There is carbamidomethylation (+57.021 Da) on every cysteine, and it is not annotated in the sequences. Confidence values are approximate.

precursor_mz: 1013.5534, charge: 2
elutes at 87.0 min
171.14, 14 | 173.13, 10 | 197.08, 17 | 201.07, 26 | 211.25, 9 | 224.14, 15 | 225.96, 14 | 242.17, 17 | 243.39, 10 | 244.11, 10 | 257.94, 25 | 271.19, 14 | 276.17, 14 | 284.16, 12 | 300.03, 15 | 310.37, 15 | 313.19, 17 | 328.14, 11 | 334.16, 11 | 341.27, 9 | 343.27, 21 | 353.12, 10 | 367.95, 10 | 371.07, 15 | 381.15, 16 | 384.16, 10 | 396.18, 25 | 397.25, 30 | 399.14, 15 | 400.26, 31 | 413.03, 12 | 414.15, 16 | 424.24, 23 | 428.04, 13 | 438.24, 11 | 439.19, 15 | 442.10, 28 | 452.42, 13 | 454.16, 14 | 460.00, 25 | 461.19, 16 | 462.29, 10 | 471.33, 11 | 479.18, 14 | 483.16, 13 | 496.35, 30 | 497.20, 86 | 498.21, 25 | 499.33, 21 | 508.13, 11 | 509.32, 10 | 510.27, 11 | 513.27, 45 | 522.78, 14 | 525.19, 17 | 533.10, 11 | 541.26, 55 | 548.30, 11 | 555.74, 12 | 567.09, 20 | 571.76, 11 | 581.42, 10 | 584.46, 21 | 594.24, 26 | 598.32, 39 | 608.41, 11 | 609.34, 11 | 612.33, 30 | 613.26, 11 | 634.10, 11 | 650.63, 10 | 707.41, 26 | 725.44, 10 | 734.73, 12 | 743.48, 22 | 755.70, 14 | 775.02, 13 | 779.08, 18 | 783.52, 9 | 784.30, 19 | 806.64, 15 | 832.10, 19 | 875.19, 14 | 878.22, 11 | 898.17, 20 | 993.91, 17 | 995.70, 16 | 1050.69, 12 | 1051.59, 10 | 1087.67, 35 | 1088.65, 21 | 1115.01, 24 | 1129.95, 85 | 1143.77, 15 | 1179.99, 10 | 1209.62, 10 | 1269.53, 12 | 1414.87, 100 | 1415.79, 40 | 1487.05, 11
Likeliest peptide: AVAEGLAPETPALVVFNATR
Est. probability: 0.99
Other candidates: none
Modified residues: none | Error: +1.4 ppm | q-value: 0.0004 | Residues whose order the peaks leave open: A1-V2, G5-L6, P8-T10, P11-V14, F16-A18, T19-R20
Peak assignments:
- y_2+, 276.17
- y_5+, 608.41
- y_6+, 707.41
- y_10+, 1087.67
- y_13+, 1414.87
- y_14++, 743.48
- b_2+, 171.14
- b_3+, 242.17
- b_4+, 371.07
- b_6+, 541.26
- b_7+, 612.33
- b_3-H2O+, 224.14
- b_4-H2O+, 353.12
- a_4+, 343.27
- a_5+, 400.26
- a_6+, 513.27
- a_7+, 584.46
- b_7+ iso1, 613.26
- y_10+ iso1, 1088.65
- y_13+ iso1, 1415.79

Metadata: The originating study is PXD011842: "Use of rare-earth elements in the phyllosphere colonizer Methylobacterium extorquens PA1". The sample was prepared from Methylorubrum extorquens PA1. Sample conditions: strain: PA1; material: bacterial cells. Enzyme: trypsin. Instrument used: Orbitrap Fusion. Fragmentation used: HCD. Fragment masses are of low resolution, good to about 0.5 m/z.